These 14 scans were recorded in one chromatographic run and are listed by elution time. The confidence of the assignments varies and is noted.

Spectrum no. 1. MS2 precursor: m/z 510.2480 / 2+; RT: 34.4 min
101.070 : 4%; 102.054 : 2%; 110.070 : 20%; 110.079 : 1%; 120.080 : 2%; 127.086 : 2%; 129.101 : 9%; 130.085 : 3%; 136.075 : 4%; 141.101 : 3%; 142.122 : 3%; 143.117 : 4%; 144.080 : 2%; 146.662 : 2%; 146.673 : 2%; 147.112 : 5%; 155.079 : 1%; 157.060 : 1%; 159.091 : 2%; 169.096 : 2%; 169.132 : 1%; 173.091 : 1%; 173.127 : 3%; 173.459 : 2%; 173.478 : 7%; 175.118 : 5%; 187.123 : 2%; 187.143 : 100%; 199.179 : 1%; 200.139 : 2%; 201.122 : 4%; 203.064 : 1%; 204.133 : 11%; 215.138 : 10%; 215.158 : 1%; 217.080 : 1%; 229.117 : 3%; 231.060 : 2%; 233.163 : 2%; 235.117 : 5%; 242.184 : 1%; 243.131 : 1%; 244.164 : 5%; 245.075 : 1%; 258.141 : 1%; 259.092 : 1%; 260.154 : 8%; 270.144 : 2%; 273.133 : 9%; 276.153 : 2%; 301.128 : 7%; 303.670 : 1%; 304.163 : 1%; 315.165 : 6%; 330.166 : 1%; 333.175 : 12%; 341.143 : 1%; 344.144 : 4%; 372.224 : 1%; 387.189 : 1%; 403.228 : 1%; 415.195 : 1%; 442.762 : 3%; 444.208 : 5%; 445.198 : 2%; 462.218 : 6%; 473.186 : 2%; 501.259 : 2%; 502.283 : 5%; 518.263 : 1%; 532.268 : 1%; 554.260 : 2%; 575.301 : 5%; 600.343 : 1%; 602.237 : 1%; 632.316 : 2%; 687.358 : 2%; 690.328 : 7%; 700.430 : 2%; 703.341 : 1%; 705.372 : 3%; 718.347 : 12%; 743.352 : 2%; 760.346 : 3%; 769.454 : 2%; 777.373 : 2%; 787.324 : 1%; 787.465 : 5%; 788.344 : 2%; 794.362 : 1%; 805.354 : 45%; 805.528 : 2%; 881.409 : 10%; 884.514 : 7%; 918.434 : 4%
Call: TIDDELE[Carbamidomethyl]K
Reliability: likely, 65%
Other contenders: TIDDLEE[Carbamidomethyl]K (unlikely, 5%)
These differ by one swap of neighbours.
Identified fragments, taking the likeliest candidate:
102.054 imm E
129.101 y1-H2O
130.085 y1-NH3
147.112 y1
187.143 a2
201.122 ID-CO internal
203.064 DD-CO internal
215.138 b2
217.080 DE-CO internal
229.117 ID internal
231.060 DD internal
243.131 EL internal
245.075 DE internal
315.165 y2-H2O
330.166 b3
333.175 y2
344.144 IDD internal
473.186 IDDE internal
575.301 y4
690.328 y5
805.354 y6
918.434 y7

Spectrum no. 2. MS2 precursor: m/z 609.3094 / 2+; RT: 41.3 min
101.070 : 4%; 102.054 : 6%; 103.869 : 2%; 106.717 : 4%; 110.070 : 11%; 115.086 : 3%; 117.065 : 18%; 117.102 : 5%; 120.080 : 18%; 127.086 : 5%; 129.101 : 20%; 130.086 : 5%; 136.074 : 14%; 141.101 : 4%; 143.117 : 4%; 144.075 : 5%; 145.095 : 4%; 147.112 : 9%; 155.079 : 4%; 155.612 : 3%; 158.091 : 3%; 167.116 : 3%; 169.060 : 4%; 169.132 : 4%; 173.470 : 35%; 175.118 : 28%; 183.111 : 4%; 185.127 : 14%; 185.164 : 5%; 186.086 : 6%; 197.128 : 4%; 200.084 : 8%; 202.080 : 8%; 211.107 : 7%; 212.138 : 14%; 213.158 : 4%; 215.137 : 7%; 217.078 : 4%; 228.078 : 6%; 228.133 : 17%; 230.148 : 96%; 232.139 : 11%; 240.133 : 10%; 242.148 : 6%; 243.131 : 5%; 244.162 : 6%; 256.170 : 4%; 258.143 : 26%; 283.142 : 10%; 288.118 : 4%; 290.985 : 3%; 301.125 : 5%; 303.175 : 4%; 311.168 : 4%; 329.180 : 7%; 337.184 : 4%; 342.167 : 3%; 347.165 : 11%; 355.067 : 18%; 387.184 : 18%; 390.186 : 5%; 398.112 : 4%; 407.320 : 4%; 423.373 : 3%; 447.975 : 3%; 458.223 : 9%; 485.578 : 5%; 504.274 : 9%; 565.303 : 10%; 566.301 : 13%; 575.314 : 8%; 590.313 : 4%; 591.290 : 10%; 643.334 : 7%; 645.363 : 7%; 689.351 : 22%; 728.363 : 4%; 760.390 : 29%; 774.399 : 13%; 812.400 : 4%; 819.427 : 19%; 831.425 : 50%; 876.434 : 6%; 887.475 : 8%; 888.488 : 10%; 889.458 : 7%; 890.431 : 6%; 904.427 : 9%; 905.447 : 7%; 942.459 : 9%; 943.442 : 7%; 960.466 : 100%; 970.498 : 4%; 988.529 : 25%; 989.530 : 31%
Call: [Carbamidomethyl]-SLEAANASLER
Reliability: possible, 60%
Other contenders: -
Identified fragments:
102.054 imm E
117.065 a1
158.091 y1-NH3
175.118 y1
186.086 AN internal
215.137 LE-CO internal
230.148 a2
240.133 b2-H2O
243.131 LE internal
258.143 b2
387.184 b3
458.223 b4
504.274 y4
575.314 y5
689.351 y6
760.390 y7
831.425 y8
942.459 y9-H2O
943.442 y9-NH3
960.466 y9

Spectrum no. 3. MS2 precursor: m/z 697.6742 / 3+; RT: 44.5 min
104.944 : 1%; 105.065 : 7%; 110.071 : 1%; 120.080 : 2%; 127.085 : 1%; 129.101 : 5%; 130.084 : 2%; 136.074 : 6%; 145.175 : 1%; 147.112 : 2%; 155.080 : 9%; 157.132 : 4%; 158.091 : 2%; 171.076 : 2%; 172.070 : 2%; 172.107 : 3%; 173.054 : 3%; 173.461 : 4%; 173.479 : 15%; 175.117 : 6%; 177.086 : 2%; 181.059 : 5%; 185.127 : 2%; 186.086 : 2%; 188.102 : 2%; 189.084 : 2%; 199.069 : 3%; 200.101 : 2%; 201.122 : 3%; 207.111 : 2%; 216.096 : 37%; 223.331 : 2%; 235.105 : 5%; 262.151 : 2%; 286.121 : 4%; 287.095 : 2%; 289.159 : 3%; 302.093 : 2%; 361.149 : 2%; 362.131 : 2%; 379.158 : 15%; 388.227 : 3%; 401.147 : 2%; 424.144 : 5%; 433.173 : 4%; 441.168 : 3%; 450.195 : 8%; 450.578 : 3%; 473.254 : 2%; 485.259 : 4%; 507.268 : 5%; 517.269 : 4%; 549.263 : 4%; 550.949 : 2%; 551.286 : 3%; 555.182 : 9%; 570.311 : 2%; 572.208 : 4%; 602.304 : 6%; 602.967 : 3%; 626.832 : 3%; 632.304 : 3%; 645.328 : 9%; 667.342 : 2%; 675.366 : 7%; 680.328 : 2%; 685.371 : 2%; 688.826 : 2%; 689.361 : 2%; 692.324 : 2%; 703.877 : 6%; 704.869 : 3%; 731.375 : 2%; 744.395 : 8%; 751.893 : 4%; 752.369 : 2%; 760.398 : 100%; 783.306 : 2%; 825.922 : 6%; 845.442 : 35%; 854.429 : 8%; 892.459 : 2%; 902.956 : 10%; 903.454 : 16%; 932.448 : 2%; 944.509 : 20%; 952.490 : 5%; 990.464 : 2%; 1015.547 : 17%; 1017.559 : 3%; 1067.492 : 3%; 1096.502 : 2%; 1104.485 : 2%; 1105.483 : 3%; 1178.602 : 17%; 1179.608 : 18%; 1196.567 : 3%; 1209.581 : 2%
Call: DGNPGMP[Oxidation]GPP[Oxidation]GIP[Oxidation]GRP[Oxidation]GQIGR
Reliability: likely, 75%
Other contenders: -
Identified fragments:
158.091 y1-NH3
173.054 b2
175.117 y1
286.121 PGM internal
287.095 b3
424.144 b5-NH3
441.168 b5
485.259 y9++
555.182 b6-NH3
570.311 y11++
572.208 b6
602.304 y18+++
626.832 y12++
675.366 y13++
703.877 y14++
751.893 y15-NH3++
760.398 y15++
825.922 y16++
854.429 y17++
902.956 y18++
903.454 y18++ M+1
952.490 y9-NH3
1104.485 b12-H2O
1105.483 b12-H2O M+1

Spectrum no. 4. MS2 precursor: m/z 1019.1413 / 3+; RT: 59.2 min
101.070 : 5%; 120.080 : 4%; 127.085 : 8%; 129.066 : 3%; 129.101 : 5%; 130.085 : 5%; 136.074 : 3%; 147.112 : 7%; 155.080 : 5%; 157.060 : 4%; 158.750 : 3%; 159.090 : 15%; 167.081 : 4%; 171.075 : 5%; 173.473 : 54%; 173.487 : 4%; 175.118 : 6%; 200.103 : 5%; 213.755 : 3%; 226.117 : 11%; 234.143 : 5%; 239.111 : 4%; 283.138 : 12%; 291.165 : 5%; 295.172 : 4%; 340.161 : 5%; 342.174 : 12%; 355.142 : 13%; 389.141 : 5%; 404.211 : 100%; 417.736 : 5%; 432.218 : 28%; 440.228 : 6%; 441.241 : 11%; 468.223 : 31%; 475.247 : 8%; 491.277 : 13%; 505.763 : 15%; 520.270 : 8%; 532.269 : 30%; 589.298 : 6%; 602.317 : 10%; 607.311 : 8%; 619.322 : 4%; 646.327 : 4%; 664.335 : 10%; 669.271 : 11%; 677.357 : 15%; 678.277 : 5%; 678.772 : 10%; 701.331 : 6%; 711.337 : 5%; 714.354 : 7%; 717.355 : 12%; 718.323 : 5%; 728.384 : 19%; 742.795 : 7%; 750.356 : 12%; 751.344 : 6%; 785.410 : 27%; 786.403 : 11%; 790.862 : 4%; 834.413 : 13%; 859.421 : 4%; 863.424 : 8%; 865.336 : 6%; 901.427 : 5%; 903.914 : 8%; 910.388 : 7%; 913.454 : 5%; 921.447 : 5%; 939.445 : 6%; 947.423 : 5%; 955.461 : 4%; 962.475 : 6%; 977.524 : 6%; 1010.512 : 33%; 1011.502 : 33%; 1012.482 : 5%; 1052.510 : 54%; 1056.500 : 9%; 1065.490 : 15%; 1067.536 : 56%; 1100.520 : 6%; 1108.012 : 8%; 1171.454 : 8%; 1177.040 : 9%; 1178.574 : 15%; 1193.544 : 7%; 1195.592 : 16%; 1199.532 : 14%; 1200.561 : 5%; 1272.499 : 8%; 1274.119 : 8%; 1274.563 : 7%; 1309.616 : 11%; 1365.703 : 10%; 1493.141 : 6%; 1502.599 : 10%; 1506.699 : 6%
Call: C[Carbamidomethyl]PPLPNAC[Carbamidomethyl]TC[Carbamidomethyl]TTESTGLQGPQGPVGAP[Oxidation]GSK
Reliability: probable, 90%
Other contenders: -
PTMs: carbamidomethylation on C1, carbamidomethylation on C8, carbamidomethylation on C10 and oxidation on P27
Formula: C125H203N37O46S3
Explained intensity: 43%
Identified fragments:
101.070 imm Q
129.101 y1-H2O
130.085 y1-NH3
147.112 y1
234.143 y2
283.138 PNA internal
291.165 y3
340.161 GPQG internal
355.142 b3
404.211 y4
440.228 a4
468.223 b4
475.247 y5
505.763 y11++
532.269 y6
589.298 y13-H2O++
646.327 y14-NH3++
728.384 y8
750.356 b7
785.410 y9
910.388 b8
913.454 y10
1010.512 y11
1067.536 y12
1171.454 b10
1178.574 y13-NH3
1195.592 y13
1272.499 b11
1365.703 y15
1502.599 b13

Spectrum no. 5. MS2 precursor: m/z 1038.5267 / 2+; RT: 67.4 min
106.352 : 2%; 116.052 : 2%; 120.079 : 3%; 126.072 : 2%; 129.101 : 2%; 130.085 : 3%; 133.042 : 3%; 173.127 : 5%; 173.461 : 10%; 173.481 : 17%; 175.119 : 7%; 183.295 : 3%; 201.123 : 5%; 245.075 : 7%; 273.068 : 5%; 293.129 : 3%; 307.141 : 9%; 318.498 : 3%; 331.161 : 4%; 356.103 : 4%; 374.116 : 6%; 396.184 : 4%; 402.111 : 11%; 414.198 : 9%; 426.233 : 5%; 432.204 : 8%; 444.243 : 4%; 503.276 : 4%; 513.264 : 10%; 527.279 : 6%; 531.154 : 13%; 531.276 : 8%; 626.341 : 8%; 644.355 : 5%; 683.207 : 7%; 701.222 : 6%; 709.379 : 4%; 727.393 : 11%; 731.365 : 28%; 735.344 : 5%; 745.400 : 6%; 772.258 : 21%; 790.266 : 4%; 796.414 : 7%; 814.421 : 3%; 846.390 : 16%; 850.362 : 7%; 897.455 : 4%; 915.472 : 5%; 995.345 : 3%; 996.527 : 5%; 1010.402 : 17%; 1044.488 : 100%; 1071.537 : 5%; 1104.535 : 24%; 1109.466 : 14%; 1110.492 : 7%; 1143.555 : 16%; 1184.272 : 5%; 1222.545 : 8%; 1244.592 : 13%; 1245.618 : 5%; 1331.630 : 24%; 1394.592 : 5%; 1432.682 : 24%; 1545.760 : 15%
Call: TVSSGVLTSTVPTDGLAEADR
Reliability: confident, 99%
Other contenders: -
PTMs: none
Formula: C86H146N24O35
Explained intensity: 53%
Identified fragments:
173.127 a2
175.119 y1
201.123 b2
331.161 VSSG internal
414.198 b5-H2O
432.204 b5
503.276 a6
513.264 b6-H2O
531.276 b6
626.341 b7-H2O
644.355 b7
727.393 b8-H2O
731.365 y7
745.400 b8
814.421 b9-H2O
846.390 y8
915.472 b10-H2O
1044.488 y10
1143.555 y11
1244.592 y12
1331.630 y13
1432.682 y14
1545.760 y15

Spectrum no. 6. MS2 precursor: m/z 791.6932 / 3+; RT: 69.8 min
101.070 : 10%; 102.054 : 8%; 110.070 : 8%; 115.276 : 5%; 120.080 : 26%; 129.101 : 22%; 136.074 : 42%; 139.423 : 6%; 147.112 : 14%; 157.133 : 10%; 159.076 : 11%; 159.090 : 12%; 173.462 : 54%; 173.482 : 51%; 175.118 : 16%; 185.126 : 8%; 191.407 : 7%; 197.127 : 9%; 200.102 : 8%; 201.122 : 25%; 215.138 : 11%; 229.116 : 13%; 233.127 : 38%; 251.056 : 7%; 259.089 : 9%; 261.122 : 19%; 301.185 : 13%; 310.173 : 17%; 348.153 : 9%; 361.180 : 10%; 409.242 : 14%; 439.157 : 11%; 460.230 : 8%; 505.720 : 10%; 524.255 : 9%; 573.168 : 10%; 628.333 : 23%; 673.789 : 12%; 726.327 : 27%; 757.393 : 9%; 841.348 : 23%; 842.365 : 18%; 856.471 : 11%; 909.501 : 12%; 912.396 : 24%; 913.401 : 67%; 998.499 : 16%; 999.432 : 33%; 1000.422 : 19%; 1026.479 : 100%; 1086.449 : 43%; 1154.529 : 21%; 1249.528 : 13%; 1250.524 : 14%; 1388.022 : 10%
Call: IDFVAHDDIPYSSADSDDVYK isolated at M+1
Reliability: confident, 99%
Other contenders: -
PTMs: none
Formula: C105H150N24O39
Explained intensity: 59%
Identified fragments:
110.070 imm H
120.080 imm F
129.101 y1-H2O
136.074 imm Y
147.112 y1
159.076 SA internal
201.122 a2
229.116 b2
233.127 PY-CO internal
261.122 PY internal
310.173 y2
348.153 PYS internal
409.242 y3
439.157 AHDD internal
673.789 y12++
726.327 y6
841.348 y7
912.396 y8
913.401 b8
999.432 y9
1026.479 b9
1086.449 y10
1249.528 y11
1250.524 y11 M+1

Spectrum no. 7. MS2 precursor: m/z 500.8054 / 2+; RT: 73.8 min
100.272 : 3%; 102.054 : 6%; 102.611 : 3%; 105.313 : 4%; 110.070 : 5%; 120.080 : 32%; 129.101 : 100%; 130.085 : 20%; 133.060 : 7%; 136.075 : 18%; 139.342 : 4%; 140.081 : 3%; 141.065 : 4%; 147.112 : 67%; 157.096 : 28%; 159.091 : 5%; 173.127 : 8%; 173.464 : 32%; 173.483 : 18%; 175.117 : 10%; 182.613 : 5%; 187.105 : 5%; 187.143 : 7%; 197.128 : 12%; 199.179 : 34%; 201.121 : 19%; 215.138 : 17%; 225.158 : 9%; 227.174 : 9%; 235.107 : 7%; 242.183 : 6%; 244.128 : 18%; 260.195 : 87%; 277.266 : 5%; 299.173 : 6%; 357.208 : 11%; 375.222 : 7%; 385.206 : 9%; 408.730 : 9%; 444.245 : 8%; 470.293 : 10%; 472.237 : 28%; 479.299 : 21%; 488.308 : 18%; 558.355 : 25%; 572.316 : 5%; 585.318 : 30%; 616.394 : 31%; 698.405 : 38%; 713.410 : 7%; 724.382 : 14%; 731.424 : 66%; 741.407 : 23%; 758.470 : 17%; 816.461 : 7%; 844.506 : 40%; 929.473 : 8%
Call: [Carbamyl]-LIDKLDIK
Reliability: probable, 90%
Other contenders: -
PTMs: carbamylation on the N-terminus
Formula: C45H81N11O14
Explained intensity: 56%
Identified fragments:
129.101 a1
130.085 y1-NH3
147.112 y1
157.096 b1
242.183 a2
244.128 DK internal
260.195 y2
357.208 a3
375.222 y3
385.206 b3
470.293 y4-H2O
472.237 DKLD internal
488.308 y4
616.394 y5
713.410 y6-H2O
724.382 b6-NH3
731.424 y6
741.407 b6
844.506 y7

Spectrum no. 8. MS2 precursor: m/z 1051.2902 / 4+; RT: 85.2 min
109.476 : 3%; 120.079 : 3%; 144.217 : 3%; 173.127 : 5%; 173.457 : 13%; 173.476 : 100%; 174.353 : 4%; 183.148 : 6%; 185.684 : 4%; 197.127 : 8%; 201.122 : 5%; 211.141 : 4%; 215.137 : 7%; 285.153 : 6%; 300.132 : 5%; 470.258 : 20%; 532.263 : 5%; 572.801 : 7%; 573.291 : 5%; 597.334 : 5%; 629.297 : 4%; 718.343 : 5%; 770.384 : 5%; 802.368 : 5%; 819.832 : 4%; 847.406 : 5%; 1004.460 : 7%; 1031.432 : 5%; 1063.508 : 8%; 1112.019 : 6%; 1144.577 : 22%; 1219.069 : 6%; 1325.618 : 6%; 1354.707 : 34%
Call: ITVDFTKPTSNQTNSSNSTQVGQVVNVPLPVTETFPPEK isolated at M+1
Reliability: possible, 50%
Other contenders: -
Identified fragments:
120.079 imm F
197.127 b2-H2O
215.137 b2
285.153 QVG internal
470.258 y4
572.801 y10++
847.406 y7
1144.577 y10
1354.707 y12

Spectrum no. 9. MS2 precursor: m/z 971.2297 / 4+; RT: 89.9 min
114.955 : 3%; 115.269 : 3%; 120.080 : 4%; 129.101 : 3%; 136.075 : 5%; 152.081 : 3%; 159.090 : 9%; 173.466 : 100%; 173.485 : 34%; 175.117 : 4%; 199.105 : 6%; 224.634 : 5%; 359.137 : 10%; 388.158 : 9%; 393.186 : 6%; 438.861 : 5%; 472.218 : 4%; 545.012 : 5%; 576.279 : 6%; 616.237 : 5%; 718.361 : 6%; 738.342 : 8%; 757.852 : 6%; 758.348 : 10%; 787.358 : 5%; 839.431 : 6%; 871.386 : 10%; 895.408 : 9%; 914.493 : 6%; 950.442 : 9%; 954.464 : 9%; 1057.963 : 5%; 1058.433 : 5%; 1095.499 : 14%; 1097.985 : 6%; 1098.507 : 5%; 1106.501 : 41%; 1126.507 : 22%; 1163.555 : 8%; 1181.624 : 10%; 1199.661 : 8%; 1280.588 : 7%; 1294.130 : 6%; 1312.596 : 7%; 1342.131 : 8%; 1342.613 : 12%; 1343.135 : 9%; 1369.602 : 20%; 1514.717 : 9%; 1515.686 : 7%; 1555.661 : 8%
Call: LATPVTVSDTITPTC[Carbamidomethyl]LPTNGDVLPHN[Deamidated]APC[Carbamidomethyl]YVTGWGR
Reliability: unlikely, 20%
Other contenders: LATPVTVSDTITPTC[Carbamidomethyl]LPTN[Deamidated]GDVLPHNAPC[Carbamidomethyl]YVTGWGR (unlikely, 20%)
These differ only in where the modification sits.
Identified fragments, taking the likeliest candidate:
136.075 imm Y
159.090 imm W
175.117 y1
359.137 PTC[Carbamidomethyl] internal
472.218 PTC[Carbamidomethyl]L internal
576.279 y5
758.348 y13++
950.442 y17++
1095.499 y9
1097.985 y20-NH3++
1106.501 y20++
1181.624 b12-H2O
1199.661 b12
1342.131 y24++
1515.686 y13

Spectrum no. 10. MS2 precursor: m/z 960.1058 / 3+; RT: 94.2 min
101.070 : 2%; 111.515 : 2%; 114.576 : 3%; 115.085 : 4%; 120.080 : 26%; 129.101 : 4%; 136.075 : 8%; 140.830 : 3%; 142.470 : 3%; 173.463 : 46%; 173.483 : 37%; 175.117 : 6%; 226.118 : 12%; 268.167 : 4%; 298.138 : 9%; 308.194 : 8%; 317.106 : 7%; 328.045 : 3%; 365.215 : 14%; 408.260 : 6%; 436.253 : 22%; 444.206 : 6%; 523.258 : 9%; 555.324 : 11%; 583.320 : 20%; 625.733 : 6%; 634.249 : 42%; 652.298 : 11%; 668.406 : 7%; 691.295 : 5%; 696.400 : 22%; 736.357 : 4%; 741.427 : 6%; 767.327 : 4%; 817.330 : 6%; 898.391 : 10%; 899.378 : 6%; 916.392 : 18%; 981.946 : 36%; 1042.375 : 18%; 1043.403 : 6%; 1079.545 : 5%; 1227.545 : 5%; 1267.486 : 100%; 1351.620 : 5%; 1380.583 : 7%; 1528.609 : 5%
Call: DSLQSGN[Deamidated]GGVPPIGAFIPQC[Carbamidomethyl]DDEGQYR
Reliability: probable, 90%
Other contenders: -
PTMs: deamidation on N7 and carbamidomethylation on C20
Formula: C122H184N34O45S
Explained intensity: 67%
Identified fragments:
101.070 imm Q
120.080 imm F
136.075 imm Y
175.117 y1
226.118 PQ internal
298.138 b3-H2O
308.194 PPI internal
317.106 SGN[Deamidated]G internal
365.215 PPIG internal
436.253 PPIGA internal
444.206 b4
523.258 y4
583.320 PPIGAF internal
625.733 y10-NH3++
634.249 y10++
652.298 y5
767.327 y6
817.330 b9
898.391 b10-H2O
916.392 b10
981.946 y17++
1042.375 y8
1267.486 y10
1380.583 y11

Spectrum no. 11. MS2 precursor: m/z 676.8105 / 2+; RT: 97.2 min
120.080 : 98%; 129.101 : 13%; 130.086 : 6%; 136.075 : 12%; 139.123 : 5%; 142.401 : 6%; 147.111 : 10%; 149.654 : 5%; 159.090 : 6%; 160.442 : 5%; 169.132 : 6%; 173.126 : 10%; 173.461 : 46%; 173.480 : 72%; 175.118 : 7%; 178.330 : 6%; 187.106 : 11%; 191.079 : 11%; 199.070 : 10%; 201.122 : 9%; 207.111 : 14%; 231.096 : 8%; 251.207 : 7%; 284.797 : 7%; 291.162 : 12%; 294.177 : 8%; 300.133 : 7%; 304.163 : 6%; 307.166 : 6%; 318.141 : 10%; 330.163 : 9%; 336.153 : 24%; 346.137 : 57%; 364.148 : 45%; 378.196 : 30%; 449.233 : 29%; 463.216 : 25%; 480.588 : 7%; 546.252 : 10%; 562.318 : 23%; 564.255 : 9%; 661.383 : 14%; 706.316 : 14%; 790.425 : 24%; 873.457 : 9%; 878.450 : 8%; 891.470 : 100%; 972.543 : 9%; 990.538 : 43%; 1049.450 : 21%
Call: [Carbamyl]-FIDEVIC[Carbamidomethyl]EER
Reliability: possible, 50%
Other contenders: -
Identified fragments:
120.080 imm F
175.118 y1
191.079 b1
304.163 b2
706.316 y5
1049.450 b8

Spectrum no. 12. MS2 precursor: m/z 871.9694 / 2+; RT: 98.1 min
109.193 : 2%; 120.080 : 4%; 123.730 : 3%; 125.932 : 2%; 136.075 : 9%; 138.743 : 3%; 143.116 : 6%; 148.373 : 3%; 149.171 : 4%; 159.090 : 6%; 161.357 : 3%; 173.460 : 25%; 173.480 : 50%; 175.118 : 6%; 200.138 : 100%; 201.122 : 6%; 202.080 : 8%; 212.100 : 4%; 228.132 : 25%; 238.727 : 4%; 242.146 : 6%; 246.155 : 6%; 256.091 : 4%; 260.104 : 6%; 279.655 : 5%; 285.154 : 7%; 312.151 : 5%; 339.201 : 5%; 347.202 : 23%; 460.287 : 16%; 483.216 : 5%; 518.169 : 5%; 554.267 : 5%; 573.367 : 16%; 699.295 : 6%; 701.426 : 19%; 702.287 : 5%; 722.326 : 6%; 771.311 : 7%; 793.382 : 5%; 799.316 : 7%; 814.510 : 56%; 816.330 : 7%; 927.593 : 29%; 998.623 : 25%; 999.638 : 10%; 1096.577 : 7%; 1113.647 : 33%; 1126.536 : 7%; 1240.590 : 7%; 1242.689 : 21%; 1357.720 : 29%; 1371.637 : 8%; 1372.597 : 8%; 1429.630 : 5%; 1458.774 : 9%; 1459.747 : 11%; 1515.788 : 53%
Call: [Carbamidomethyl]-GLGTDEDAILQLLTAR
Reliability: possible, 60%
Other contenders: -
Identified fragments:
175.118 y1
200.138 a2
228.132 b2
242.146 LQ internal
246.155 y2
285.154 b3
347.202 y3
460.287 y4
483.216 b5-H2O
573.367 y5
701.426 y6
814.510 y7
816.330 b8
927.593 y8
998.623 y9
1113.647 y10
1242.689 y11
1357.720 y12
1458.774 y13
1515.788 y14

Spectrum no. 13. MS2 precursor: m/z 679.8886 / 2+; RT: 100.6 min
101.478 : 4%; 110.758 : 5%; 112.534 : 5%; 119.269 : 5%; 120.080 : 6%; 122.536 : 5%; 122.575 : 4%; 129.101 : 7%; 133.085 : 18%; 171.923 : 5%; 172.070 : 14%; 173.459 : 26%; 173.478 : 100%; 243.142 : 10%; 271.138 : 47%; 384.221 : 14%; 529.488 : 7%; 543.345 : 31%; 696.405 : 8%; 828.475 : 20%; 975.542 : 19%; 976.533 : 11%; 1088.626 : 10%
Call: [Carbamyl]-GAVLFGLDPSVIK
Reliability: possible, 40%
Other contenders: -
Identified fragments:
120.080 imm F
129.101 y1-H2O
172.070 b2
243.142 a3
271.138 b3
384.221 b4
543.345 y5
828.475 y8
975.542 y9
1088.626 y10

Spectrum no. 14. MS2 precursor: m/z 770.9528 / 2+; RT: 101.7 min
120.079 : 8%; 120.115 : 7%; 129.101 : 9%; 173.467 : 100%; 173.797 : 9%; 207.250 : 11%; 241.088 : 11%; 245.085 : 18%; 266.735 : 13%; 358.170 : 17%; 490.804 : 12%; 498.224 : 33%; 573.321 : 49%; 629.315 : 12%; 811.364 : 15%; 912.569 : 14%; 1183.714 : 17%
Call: [Carbamyl]-NSITGLLLLPVTEK
Reliability: possible, 40%
Other contenders: -
Identified fragments:
129.101 y1-H2O
245.085 b2
358.170 b3
498.224 b5-H2O
573.321 y5
629.315 b6
912.569 y8
1183.714 y11

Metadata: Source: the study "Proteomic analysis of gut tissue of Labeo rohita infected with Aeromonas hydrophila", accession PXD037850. Species sampled: Labeo rohita. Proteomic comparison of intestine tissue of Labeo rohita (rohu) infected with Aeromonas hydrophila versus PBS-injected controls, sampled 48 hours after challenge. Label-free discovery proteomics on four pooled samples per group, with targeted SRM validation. Experimental condition: material: intestine tissue; treatment: vehicle (PBS injection); time: 48 hours post infection. The protease here was trypsin. Spectra were recorded on Orbitrap Fusion using HCD fragmentation.